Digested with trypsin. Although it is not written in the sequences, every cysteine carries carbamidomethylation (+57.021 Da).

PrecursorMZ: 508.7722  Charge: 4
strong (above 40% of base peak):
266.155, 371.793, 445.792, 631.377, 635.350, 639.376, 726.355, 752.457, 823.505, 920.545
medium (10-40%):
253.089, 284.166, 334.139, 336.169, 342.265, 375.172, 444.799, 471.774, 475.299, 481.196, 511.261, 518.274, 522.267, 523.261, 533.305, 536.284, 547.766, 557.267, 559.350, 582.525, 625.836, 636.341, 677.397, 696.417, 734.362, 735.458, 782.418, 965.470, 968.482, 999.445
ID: IGIHDVFGESGPALELLHK
How sure: 0.90
Chemical formula: C93H146N24O27
Theoretical neutral mass: 2031.0789 Da
Mass error: -9.4 ppm
Order not shown by the fragments: I1-D5, G8-E9, S10-G11, E15-K19
Fragment ions:
334.139  int(FGE)
518.274  b5-H2O
536.284  b5
547.766  b11-H2O^2+
625.836  y12^2+
635.350  b6
639.376  y5
752.457  y6
782.418  b7
823.505  y7
920.545  y8
968.482  b9